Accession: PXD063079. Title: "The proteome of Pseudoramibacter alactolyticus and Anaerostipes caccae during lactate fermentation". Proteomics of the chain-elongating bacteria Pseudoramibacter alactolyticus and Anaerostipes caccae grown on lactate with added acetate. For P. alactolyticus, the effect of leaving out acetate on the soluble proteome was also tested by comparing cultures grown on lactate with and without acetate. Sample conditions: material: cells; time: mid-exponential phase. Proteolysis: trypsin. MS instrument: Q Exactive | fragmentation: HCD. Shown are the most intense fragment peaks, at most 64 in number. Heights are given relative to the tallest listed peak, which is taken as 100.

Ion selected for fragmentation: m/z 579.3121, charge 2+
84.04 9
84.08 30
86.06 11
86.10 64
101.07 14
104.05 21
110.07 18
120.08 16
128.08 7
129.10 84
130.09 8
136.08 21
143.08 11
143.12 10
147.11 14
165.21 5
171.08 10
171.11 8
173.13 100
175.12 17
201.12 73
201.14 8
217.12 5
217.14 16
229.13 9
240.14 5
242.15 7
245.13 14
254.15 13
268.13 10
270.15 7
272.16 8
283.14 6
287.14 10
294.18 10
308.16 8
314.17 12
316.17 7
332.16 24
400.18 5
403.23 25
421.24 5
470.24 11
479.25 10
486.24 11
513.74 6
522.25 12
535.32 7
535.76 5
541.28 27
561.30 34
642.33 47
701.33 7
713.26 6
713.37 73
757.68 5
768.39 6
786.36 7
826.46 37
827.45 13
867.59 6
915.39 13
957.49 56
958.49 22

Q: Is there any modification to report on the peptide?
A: Modifications to report: none.

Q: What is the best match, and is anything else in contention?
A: TVMLATGATHR
Reliability: 99%
Runners-up: none in contention

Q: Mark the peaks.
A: [(173.13, "a2"), (713.37, "y7"), (201.12, "b2"), (86.10, "imm(L/I)"), (957.49, "y9"), (642.33, "y6"), (826.46, "y8"), (541.28, "y5"), (332.16, "b3"), (104.05, "imm(M)"), (110.07, "imm(H)"), (175.12, "y1"), (217.14, "internal ML-CO"), (245.13, "internal ML"), (479.25, "y9(2+)"), (316.17, "internal MLA")]